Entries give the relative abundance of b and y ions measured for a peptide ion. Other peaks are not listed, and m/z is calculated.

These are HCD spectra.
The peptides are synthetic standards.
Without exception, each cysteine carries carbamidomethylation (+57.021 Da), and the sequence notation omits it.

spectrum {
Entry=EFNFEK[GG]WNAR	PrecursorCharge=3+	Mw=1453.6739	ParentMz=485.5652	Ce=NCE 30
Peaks
546.278   999 [y4]
360.199   739 [y3]
394.712   240 [y5++]
246.156   220 [y2]
532.767   190 [y7++]
175.119   150 [y1]
788.416   140 [y5]
277.118   110 [b2]
917.459   90 [y6]
391.161   60 [b3]
589.789   50 [y8++]
459.233   30 [y6++]
1064.527   30 [y7]
}

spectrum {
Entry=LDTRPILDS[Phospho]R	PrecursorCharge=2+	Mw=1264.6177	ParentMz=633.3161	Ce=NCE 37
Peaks
696.404   999 [b6]
175.119   909 [y1]
486.267   699 [b4]
229.118   569 [b2]
924.515   549 [b8]
1037.514   450 [y8]
809.488   310 [b7]
}

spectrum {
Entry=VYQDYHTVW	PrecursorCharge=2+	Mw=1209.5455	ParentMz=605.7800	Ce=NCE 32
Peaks
205.097   999 [y1]
263.139   509 [b2]
907.394   460 [b7]
948.421   410 [y7]
542.272   290 [y4]
820.362   280 [y6]
705.336   220 [y5]
1111.484   220 [y8]
806.347   130 [b6]
304.166   110 [y2]
506.225   90 [b4]
1006.463   80 [b8]
391.198   70 [b3]
454.201   70 [b7++]
556.246   70 [y8++]
403.677   50 [b6++]
}

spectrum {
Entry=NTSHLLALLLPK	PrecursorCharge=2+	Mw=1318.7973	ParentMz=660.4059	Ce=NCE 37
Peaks
244.166   999 [y2]
850.478   390 [b8]
737.394   380 [b7]
147.113   270 [y1]
553.273   220 [b5]
666.357   200 [b6]
963.562   170 [b9]
440.189   150 [b4]
216.098   90 [b2]
357.250   90 [y3]
767.539   50 [y7]
880.623   50 [y8]
583.418   20 [y5]
654.455   20 [y6]
509.345   10 [y9++]
552.861   10 [y10++]
}

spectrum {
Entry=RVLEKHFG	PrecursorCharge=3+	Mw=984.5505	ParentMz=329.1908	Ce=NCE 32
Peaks
256.177   999 [b2]
360.167   396 [y3]
369.261   302 [b3]
626.398   283 [b5]
498.303   245 [b4]
223.108   207 [y2]
488.262   75 [y4]
617.304   38 [y5]
}

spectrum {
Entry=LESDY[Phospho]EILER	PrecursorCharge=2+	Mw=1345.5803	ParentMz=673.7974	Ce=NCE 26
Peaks
1104.461   999 [y8]
243.134   490 [b2]
552.734   490 [y8++]
417.246   220 [y3]
902.402   180 [y6]
1017.429   160 [y7]
304.162   120 [y2]
530.330   100 [y4]
617.255   100 [y9++]
659.372   100 [y5]
175.119   90 [y1]
330.166   60 [b3]
1233.504   60 [y9]
509.218   40 [y7++]
688.223   40 [b5]
930.349   40 [b7]
445.193   30 [b4]
817.265   20 [b6]
1043.433   20 [b8]
}

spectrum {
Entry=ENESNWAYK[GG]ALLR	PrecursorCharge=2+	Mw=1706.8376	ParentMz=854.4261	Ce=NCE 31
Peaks
948.562   999 [y7]
877.525   669 [y6]
1134.642   509 [y8]
472.324   360 [y4]
714.462   280 [y5]
1248.685   250 [y9]
1335.717   250 [y10]
175.119   200 [y1]
244.093   180 [b2]
401.287   170 [y3]
288.203   150 [y2]
373.135   100 [b3]
567.825   60 [y8++]
760.290   50 [b6]
1464.759   50 [y11]
574.210   40 [b5]
732.883   40 [y11++]
460.167   30 [b4]
668.362   30 [y10++]
831.327   30 [b7]
1236.528   20 [b9]
}

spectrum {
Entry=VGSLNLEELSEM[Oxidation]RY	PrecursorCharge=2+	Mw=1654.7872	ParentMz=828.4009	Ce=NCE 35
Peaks
244.129   999 [b3]
1072.462   674 [y8]
701.292   573 [y5]
157.097   460 [b2]
943.419   449 [y7]
814.376   393 [y6]
1299.589   281 [y10]
485.218   270 [y3]
1185.546   258 [y9]
338.182   180 [y2]
471.256   180 [b5]
614.260   157 [y4]
584.340   135 [b6]
357.213   56 [b4]
182.081   45 [y1]
1412.673   34 [y11]
713.383   22 [b7]
1499.705   22 [y12]
1556.726   22 [y13]
842.425   11 [b8]
}

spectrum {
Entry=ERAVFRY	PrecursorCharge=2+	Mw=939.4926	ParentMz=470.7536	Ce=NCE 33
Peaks
182.081   999 [y1]
406.232   879 [y6++]
380.217   759 [b6++]
655.356   719 [y5]
485.251   400 [y3]
456.257   330 [b4]
603.325   330 [b5]
584.319   270 [y4]
286.151   160 [b2]
338.182   110 [y2]
357.188   70 [b3]
}